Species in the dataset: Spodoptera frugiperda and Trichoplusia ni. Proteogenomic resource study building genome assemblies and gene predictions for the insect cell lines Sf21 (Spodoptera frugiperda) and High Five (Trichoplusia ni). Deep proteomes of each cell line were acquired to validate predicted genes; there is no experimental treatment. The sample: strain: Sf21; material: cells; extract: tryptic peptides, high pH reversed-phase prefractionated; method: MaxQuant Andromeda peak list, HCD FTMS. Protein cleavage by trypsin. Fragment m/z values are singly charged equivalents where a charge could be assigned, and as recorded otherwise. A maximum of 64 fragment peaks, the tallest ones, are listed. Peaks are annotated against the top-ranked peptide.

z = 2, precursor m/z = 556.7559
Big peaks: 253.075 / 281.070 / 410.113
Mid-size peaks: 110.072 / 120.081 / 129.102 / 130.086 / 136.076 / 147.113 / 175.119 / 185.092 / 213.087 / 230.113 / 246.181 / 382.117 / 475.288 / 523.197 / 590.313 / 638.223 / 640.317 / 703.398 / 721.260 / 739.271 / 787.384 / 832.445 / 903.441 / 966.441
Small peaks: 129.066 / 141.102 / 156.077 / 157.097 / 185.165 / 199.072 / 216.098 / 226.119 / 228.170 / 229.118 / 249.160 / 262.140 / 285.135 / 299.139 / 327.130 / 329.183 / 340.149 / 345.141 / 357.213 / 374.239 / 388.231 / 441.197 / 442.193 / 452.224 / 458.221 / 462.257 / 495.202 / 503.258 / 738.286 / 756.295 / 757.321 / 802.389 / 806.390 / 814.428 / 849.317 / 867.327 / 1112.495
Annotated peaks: imm H at 110.072 | y1-18 at 129.102 | y1-17 at 130.086 | y1 at 147.113 | y2-18 at 228.170 | internal LD at 229.118 | internal TQ at 230.113 | y2 at 246.181 | a2 at 253.075 | b2 at 281.070 | internal DTQ-18 at 327.130 | internal TQV at 329.183 | internal DTQ at 345.141 | y3-17 at 357.213 | y3 at 374.239 | a3 at 382.117 | b3 at 410.113 | internal LDTQ at 458.221 | y4 at 475.288 | a4 at 495.202 | b4 at 523.197 | y5 at 590.313 | b5 at 638.223 | y6 at 703.398 | b6-18 at 721.260 | b6 at 739.271 | y7-18 at 814.428 | y7 at 832.445 | b7-18 at 849.317 | b7 at 867.327
Best candidate: C[Pyro-carbamidomethyl]HELDTQVK [0.75]; alternatively none of these [0.25]
Measured neutral mass: 1111.497 Da